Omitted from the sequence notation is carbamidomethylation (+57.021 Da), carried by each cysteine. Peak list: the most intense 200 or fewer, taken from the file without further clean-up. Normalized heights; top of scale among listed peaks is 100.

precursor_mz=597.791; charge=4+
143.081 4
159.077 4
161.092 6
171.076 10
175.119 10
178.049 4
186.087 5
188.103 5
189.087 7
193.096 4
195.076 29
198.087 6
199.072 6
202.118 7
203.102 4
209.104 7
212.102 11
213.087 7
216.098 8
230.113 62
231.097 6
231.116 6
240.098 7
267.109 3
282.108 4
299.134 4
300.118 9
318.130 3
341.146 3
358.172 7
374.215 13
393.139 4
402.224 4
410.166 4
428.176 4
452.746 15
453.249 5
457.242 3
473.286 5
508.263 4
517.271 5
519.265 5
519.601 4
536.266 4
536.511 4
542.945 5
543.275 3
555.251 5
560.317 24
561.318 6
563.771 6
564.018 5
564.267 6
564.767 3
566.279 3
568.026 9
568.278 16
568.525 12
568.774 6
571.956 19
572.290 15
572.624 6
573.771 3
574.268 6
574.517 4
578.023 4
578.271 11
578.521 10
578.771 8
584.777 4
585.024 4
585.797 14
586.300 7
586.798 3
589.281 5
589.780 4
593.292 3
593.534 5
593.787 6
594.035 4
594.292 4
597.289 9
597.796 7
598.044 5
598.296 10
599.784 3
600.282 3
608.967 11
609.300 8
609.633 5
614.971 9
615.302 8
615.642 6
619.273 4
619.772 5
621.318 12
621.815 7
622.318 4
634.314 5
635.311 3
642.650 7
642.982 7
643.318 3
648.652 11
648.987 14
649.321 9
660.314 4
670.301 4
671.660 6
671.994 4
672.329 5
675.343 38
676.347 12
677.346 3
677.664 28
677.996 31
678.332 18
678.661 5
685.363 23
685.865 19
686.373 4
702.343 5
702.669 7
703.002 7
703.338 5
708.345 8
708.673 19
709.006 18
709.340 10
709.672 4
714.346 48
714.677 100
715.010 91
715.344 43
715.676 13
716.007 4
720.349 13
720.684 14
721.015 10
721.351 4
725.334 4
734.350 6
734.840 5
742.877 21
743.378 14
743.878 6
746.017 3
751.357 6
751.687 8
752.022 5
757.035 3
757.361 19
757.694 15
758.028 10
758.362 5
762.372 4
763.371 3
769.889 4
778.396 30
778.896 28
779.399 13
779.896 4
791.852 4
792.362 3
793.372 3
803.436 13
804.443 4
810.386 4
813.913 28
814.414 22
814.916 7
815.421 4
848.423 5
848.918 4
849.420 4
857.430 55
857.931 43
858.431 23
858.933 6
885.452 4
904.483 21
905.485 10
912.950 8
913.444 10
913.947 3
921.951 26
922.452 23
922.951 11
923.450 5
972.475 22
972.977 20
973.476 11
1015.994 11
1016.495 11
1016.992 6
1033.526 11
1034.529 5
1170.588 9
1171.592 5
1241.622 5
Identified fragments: y1 +R (175.12), y3 +AQ (374.22), y4 +V (473.29), y5 +S (560.32), y6 +D (675.34), y7 +K (803.44), y7^2+ (402.22), y8 +T (904.48), y8^2+ (452.75), y9 +E (1033.53), y9^2+ (517.27), y10 +H (1170.59), y10^2+ (585.80), y11 +A (1241.62), y11^2+ (621.32), y12^2+ +K (685.36), y12^3+ (457.24), y13^2+ +D (742.88), y14^2+ +A (778.40), y14^3+ (519.27), y15^2+ +A (813.91), y15^3+ (542.95), y16^2+ +S (857.43), y16^3+ (571.96), y17^2+ +E (921.95), y17^3+ (614.97), y18^2+ +T (972.48), y18^3+ (648.65), y19^2+ +S (1015.99), y19^3+ (677.66), y20^3+ +Q (720.35), b2 +TQ (230.11), b3 +Q (358.17), b11^2+ (574.27), y9-18^2+ (508.26), y14-17^2+ (769.89), y16-18^2+ (848.42), y17-18^2+ (912.95), y17-17^2+ (913.44), b2-18 (212.10), b2-17 (213.09), b3-17 (341.15), b4-17 (428.18), a2 (202.12), precursor-18^4+ (593.29), precursor-17^4+ (593.53), int. AA (143.08), int. SA (159.08), int. ST-28 (161.09), int. ST-18 (171.08), int. QS-28 (188.10), int. ST (189.09), int. QS-18 (198.09), int. TE-28 (203.10), int. AH (209.10), int. QS (216.10), int. TE (231.10), int. HE (267.11), int. STE-18 (300.12), int. STE (318.13), b2 isotope (231.12), y8^2+ isotope (453.25), y14^3+ isotope (519.60), y15^3+ isotope (543.28), y5 isotope (561.32), y16^3+ isotope (572.29), y16^3+ 2nd isotope (572.62), y10^2+ isotope (586.30), y10^2+ 2nd isotope (586.80), precursor-17^4+ isotope (593.79), precursor-17^4+ 2nd isotope (594.04), precursor-17^4+ 3rd isotope (594.29), y17^3+ isotope (615.30), y17^3+ 2nd isotope (615.64), y11^2+ isotope (621.82), y11^2+ 2nd isotope (622.32), y18^3+ isotope (648.99), y18^3+ 2nd isotope (649.32), y6 isotope (676.35), y6 2nd isotope (677.35), y19^3+ isotope (678.00), y19^3+ 2nd isotope (678.33), y19^3+ 3rd isotope (678.66), y12^2+ isotope (685.87), y20^3+ isotope (720.68), y20^3+ 2nd isotope (721.02), y20^3+ 3rd isotope (721.35), y13^2+ isotope (743.38), y13^2+ 2nd isotope (743.88), y14^2+ isotope (778.90), y14^2+ 2nd isotope (779.40), y14^2+ 3rd isotope (779.90), y7 isotope (804.44), y15^2+ isotope (814.41), y15^2+ 2nd isotope (814.92), y15^2+ 3rd isotope (815.42), y16-18^2+ isotope (848.92), y16-18^2+ 2nd isotope (849.42), y16^2+ isotope (857.93), y16^2+ 2nd isotope (858.43), y16^2+ 3rd isotope (858.93), y8 isotope (905.49), y17-17^2+ isotope (913.95), y17^2+ isotope (922.45), y17^2+ 2nd isotope (922.95), y17^2+ 3rd isotope (923.45), y18^2+ isotope (972.98), y18^2+ 2nd isotope (973.48), y19^2+ isotope (1016.50), y19^2+ 2nd isotope (1016.99), y9 isotope (1034.53), y10 isotope (1171.59)
Proposed peptide: TQQSTESAADKAHETKDSVAQR
Confidence: near certain, 99%
Mods: none | Monoisotopic mass: 2387.1313 Da | Matched intensity: 60% | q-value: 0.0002 | Stretches of unproven order: T1-Q2, A20-Q21

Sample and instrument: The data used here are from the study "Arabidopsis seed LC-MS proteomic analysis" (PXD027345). Taxonomy: Arabidopsis thaliana. Freeze-dried seeds extracted in Tris/sucrose/KCl/MgCl2 buffer with cycloheximide and chloramphenicol; chloroform/methanol precipitation; tryptic digest; Oasis HLB SPE cleanup; nanoAcquity 2-D UPLC coupled to Q Exactive HF. The protein sample was treated with trypsin for digestion. Fragmentation: HCD; instrument: Q Exactive HF.